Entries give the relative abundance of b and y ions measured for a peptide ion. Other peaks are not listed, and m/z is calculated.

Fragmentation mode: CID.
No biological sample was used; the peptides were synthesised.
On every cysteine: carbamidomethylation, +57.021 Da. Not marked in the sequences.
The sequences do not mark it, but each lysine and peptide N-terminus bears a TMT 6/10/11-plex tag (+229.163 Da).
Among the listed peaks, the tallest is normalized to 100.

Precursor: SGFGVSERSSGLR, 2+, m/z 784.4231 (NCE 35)
  317.202[12] b1
  345.224[12] y3
  374.224[6] b2
  432.257[12] y4
  519.289[50] y5
  521.292[19] b3
  524.281[6] y10++
  525.282[6] b8++
  578.314[25] b4
  597.815[19] y11++
  626.326[19] y12++
  640.825[19] b11++
  675.390[75] y6
  677.382[38] b5
  697.367[100] b12++
  764.414[25] b6
  804.432[6] y7
  891.464[12] y8
  893.457[94] b7
  1049.558[19] b8
  1136.590[6] b9
  1280.643[6] b11
  1393.727[50] b12

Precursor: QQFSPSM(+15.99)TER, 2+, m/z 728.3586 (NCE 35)
  304.162[12] y2
  358.229[71] b1
  368.668[2] y6++
  405.209[10] y3
  485.719[12] y8++
  486.287[77] b2
  549.748[10] y9++
  552.245[4] y4
  633.356[100] b3
  639.277[13] y5
  736.329[19] y6
  817.441[6] b5
  823.361[50] y7
  904.473[25] b6
  970.430[60] y8
  1051.508[17] b7
  1098.488[56] y9
  1152.556[10] b8
  1281.598[44] b9

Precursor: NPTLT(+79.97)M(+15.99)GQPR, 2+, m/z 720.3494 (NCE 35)
  272.172[66] y2
  344.213[68] b1
  400.230[10] y3
  441.266[2] b2
  449.696[2] y7++
  457.252[24] y4
  500.220[5] y8++
  542.314[12] b3
  548.746[4] y9++
  604.287[100] y5
  655.398[39] b4
  785.301[11] y6
  836.412[8] b5
  898.385[6] y7
  983.447[4] b6
  999.433[17] y8
  1040.469[14] b7
  1096.486[48] y9
  1168.527[96] b8
  1265.580[7] b9

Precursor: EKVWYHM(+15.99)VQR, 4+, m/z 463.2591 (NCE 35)
  343.674[6] y5++
  402.246[18] y3
  408.273[6] b3++
  425.205[35] y6++
  434.585[35] b6+++
  483.597[18] b7+++
  501.313[35] b4++
  516.620[6] b8+++
  549.281[18] y4
  559.306[6] b9+++
  582.845[100] b5++
  651.374[6] b6++

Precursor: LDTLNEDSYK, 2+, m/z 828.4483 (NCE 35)
  343.254[18] b1
  376.276[11] y1
  458.281[35] b2
  492.745[2] y6++
  539.339[8] y2
  549.287[6] y7++
  559.329[11] b3
  599.811[8] y8++
  626.371[100] y3
  657.325[2] y9++
  672.413[12] b4
  741.398[34] y4
  786.456[13] b5
  870.441[10] y5
  915.498[11] b6
  984.484[16] y6
  1030.525[67] b7
  1097.568[10] y7
  1117.557[5] b8
  1198.615[33] y8
  1280.621[7] b9
  1313.642[22] y9

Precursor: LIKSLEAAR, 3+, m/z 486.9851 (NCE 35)
  175.119[12] y1
  317.193[21] y3
  343.254[7] b1
  407.302[11] b3++
  446.236[3] y4
  450.818[13] b4++
  456.338[4] b2
  502.309[7] y7++
  507.360[18] b5++
  559.320[31] y5
  571.881[100] b6++
  607.400[70] b7++
  642.918[61] b8++
  646.352[5] y6